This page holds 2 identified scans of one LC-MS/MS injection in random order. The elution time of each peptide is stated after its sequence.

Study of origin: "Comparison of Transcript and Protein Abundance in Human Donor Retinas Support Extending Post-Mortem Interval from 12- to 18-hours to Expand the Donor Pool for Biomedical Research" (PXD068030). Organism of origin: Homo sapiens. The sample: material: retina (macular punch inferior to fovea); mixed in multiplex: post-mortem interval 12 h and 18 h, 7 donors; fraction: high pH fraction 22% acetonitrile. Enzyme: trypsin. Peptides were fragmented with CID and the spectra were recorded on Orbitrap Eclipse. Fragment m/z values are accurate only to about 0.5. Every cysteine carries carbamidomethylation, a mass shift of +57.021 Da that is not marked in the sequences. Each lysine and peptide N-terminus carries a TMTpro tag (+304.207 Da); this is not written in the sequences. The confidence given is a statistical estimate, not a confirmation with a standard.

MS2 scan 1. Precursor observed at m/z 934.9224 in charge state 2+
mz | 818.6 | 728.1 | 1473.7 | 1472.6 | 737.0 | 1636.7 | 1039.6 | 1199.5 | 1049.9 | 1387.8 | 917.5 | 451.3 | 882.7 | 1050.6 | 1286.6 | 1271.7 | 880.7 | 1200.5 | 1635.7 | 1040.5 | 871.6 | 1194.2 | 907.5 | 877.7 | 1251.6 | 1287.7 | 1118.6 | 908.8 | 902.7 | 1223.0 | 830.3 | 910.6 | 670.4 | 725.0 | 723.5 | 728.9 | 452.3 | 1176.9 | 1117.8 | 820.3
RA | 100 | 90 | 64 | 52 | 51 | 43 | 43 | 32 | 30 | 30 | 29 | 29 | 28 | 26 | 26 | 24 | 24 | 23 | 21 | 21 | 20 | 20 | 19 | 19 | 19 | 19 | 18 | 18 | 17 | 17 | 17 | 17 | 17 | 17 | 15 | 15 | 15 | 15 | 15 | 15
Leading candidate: FSEEELCSWYQS, 99%
Fragment matches: y5 = 670.4, y6 = 830.3, b6 = 1039.6, b7 = 1199.5, b8 = 1286.6, b9 = 1472.6, b10 = 1635.7, b6 13C = 1040.5, b7 13C = 1200.5, b8 13C = 1287.7
Retention time: 84.5 min

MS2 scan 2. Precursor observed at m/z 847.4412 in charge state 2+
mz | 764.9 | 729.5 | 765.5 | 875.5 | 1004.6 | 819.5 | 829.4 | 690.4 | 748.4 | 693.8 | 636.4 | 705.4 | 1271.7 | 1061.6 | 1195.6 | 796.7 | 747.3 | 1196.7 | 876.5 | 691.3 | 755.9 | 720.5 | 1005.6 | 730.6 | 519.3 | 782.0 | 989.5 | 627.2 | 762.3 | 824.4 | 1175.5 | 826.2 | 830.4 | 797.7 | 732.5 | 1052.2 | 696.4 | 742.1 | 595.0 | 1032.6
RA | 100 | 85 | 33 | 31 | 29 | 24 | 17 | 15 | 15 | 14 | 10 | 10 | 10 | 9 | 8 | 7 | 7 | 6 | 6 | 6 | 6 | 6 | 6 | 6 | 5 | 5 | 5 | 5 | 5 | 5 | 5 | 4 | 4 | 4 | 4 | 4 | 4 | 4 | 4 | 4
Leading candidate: DVWGIEGPIDAAF, 99%
Fragment matches: y7 = 690.4, y8 = 819.5, y10 = 989.5, y11 = 1175.5, b2 = 519.3, b3 = 705.4, b4 = 762.3, b5 = 875.5, b6 = 1004.6, b7 = 1061.6, b9 = 1271.7, y7 13C = 691.3, b5 13C = 876.5, b6 13C = 1005.6
Retention time: 105.3 min